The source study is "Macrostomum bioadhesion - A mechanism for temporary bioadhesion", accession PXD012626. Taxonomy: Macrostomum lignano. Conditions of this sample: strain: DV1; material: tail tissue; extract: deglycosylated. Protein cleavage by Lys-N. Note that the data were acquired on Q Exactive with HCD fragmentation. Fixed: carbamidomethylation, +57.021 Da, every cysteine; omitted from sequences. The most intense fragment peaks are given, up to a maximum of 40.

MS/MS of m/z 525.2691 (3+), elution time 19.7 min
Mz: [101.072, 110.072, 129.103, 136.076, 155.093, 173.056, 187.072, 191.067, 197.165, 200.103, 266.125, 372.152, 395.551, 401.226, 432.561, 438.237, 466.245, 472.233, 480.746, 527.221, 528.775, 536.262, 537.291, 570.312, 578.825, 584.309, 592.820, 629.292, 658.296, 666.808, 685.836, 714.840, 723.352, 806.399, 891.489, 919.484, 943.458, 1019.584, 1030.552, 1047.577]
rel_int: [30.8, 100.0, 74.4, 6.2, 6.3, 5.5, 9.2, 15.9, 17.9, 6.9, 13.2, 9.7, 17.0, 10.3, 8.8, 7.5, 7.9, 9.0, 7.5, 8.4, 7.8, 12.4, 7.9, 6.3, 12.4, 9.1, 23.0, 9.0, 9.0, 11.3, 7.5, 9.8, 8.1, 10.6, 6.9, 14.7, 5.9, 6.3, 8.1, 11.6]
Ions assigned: 191.067 y_2+ +DG, 527.221 y_5+ +HQA, 666.808 y_12++, 723.352 y_13++ +I, 1047.577 b_9+, 592.820 b_10++ +H, 173.056 y_2-H2O+, 372.152 y_4-H2O+, 658.296 y_12-NH3++, 714.840 y_13-NH3++, 466.245 b_8-NH3++, 1030.552 b_9-NH3+, 584.309 b_10-NH3++, 1019.584 a_9+, 187.072 internal-AD, 200.103 internal-QA, 266.125 internal-HQ, 101.072 imm. Q, 110.072 imm. H, 136.076 imm. Y
Best hit: KIYRMGQAVHQADG
Conf.: 0.90
Modifications: none; Formula: C67H108N22O20S; Monoisotopic mass: 1572.7831 Da; Error: +1.5 ppm; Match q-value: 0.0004; Neutral mass: 1572.785 Da; Residues the ladder does not order: Y3-V9, Q11-A12, D13-G14